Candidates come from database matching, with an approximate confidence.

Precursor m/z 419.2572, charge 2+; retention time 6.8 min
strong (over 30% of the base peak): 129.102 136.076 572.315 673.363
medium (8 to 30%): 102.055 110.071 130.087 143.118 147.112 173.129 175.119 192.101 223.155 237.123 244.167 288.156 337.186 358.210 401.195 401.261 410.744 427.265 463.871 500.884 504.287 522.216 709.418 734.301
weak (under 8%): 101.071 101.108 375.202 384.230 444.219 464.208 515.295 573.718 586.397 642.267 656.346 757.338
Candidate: KGGHLAVR
ID confidence: highly likely
Modified residues: none
Formula: C36H64N14O9
Monoisotopic mass: 836.4981 Da
Matched intensity: 13%
Backbone bonds with an ion: 2 of 7
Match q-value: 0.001
Organism: Akkermansia muciniphila
Observed mass: 836.500 Da
What each peak is: imm H = 110.071 | y1 = 175.119 | y7 = 709.418 | precursor-NH3 2+ = 410.744 | a1 = 101.108

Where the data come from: The analysed material came from Akkermansia muciniphila ATCC BAA-835. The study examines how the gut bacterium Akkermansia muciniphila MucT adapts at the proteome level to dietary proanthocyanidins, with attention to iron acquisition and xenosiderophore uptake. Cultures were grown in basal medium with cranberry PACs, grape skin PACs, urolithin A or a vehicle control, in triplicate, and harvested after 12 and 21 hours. Sample details: strain: MucT (ATCC BAA-835); material: cells; medium: basal medium; treatment: vehicle control; time: 12 h. The digesting enzyme was trypsin. Acquired on Orbitrap Exploris 480 with HCD.